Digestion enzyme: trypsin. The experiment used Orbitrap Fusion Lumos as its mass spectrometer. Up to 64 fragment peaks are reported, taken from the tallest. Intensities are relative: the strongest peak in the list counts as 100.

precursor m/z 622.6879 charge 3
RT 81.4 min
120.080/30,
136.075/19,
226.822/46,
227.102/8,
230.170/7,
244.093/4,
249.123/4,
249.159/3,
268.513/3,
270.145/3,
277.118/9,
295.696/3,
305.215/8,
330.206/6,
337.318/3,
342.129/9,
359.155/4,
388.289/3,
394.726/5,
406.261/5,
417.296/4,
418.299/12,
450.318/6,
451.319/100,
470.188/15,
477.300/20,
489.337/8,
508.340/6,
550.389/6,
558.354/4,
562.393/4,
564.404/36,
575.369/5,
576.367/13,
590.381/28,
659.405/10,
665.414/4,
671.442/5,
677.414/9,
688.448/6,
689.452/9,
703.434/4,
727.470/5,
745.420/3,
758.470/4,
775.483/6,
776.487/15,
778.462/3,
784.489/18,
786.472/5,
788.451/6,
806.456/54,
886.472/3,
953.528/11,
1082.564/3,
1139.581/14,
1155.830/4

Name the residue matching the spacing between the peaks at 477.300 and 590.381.
Subtraction gives 113.081, which matches the residue mass of leucine or isoleucine (L/I) (113.084).

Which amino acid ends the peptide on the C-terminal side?
K = lysine.

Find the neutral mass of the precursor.
A neutral mass of 1865.042 Da follows from (m/z − 1.00728) × 3.

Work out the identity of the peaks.
y1 = 451.319, y2 = 564.404, y3 = 727.470, y4 = 784.489, b1 = 406.261, b2 = 477.300, b3 = 590.381, b4 = 677.414, b5 = 806.456, b6 = 953.528, b7 = 1082.564, b8 = 1139.581, b4-H2O = 659.405, b5-H2O = 788.451, a3 = 562.393, a5 = 778.462, int Q(+0.98)F-CO = 249.123, int Q(+0.98)F = 277.118, imm. F = 120.080, imm. Y = 136.075, tag ion = 305.215

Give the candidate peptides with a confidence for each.
(+304.21)-TAISQ(+0.98)FEGYIK(+304.21)
Confidence: 99%

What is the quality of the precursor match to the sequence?
By calculation the m/z is 622.6883, which means an error of -0.7 ppm.